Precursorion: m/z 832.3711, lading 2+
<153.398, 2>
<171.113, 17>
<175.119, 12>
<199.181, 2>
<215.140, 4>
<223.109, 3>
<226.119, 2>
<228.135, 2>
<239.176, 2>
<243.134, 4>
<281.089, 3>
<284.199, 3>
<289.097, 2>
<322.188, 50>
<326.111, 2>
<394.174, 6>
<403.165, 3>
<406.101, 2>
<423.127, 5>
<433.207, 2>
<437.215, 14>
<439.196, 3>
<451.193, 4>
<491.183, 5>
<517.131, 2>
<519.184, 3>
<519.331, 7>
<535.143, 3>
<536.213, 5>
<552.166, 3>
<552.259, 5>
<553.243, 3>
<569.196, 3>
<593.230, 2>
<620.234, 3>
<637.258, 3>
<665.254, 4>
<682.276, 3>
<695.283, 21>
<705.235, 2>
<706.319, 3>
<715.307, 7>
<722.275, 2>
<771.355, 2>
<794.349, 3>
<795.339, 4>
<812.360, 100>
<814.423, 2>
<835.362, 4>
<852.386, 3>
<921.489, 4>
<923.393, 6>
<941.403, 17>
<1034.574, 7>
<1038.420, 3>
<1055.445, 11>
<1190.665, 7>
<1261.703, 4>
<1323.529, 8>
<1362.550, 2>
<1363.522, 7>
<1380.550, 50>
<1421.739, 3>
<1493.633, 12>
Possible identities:
  GLLGD(-h2o)GNNEPYDDFR - 0.85
Formula: C72H102N20O26
Precursor mass error: +0.1 ppm
Explained intensity: 67%
Bonds covered: 10 of 14
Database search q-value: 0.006
Measured neutral mass: 1662.728 Da
Order taken from the database: G1-L2, D5-N7, Y11-D12
Identified fragments:
y(6)	812.360
y(12)	1380.550
y(2)	322.188
y(7)	941.403
b(2)	171.113
y(3)	437.215
y(1)	175.119
y(13)	1493.633
y(8)	1055.445
y(11)	1323.529
y(12)-NH3	1363.522
y(5)	715.307
y(7)-H2O	923.393
y(6)-NH3	795.339
b(9)-NH3	835.362
y(8)-NH3	1038.420
b(3)	284.199
b(8)-NH3	706.319
b(9)	852.386
y(6)-H2O	794.349
int(GD(-h2o)GN)	326.111
y(12)-H2O	1362.550

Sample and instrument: Species: Bombyx mori. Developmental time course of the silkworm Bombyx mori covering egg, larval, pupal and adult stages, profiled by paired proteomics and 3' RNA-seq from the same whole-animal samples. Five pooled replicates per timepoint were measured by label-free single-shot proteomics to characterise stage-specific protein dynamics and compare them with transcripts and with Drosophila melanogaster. Experimental condition: material: whole animal; time: pupa, day 3 post-pupation; stage: pupa. The proteins were cleaved with trypsin. Spectra were recorded on Orbitrap Exploris 480 using HCD fragmentation.